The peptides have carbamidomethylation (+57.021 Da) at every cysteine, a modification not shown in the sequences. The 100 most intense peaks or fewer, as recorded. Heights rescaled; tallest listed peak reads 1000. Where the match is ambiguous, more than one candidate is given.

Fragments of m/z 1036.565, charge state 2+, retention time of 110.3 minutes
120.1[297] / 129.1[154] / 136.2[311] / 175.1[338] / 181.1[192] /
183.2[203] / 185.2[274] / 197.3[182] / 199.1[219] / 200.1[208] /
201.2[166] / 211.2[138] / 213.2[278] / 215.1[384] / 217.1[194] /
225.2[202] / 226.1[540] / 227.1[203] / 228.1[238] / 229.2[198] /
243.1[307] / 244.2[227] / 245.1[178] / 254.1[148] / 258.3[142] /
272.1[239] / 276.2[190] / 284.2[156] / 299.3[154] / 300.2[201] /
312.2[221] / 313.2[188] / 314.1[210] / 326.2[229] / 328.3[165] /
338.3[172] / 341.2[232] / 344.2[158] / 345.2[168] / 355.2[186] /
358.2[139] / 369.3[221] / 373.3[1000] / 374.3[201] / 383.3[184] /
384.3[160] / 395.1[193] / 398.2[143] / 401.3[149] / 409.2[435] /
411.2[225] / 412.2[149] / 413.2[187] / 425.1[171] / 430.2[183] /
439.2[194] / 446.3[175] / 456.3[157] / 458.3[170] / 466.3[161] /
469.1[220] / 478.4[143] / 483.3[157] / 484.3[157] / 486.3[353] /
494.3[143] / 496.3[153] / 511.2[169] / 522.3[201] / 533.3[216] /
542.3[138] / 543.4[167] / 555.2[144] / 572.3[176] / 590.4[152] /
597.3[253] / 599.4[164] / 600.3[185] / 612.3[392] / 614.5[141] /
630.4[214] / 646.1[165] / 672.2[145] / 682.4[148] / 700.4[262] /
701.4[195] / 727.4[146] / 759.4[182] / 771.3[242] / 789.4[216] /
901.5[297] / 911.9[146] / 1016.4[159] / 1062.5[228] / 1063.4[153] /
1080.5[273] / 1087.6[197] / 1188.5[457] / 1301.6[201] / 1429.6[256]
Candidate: VLESLTGALTADAALLSAAER
P(correct): 99%
Could also be: none
Modifications: none
Elemental formula: C89H154N24O32
Share of listed intensity explained: 21%
Cleavages seen: 14 of 20
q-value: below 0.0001
Explained peaks:
- y1, 175.1
- y4, 446.3
- y5, 533.3
- y6, 646.1
- y7, 759.4
- y9, 901.5
- y10, 1016.4
- y11, 1087.6
- y12, 1188.5
- y13, 1301.6
- y15, 1429.6
- b2, 213.2
- b5, 542.3
- b7, 700.4
- b8, 771.3
- b4-18, 411.2
- b7-18, 682.4
- a2, 185.2
- a3, 314.1
- a4, 401.3

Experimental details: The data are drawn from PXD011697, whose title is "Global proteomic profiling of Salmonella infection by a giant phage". Source species: Salmonella phage SPN3US. Digestion: trypsin. MS used: Orbitrap Fusion Lumos. MS2 resolution: low (0.5 m/z tolerance).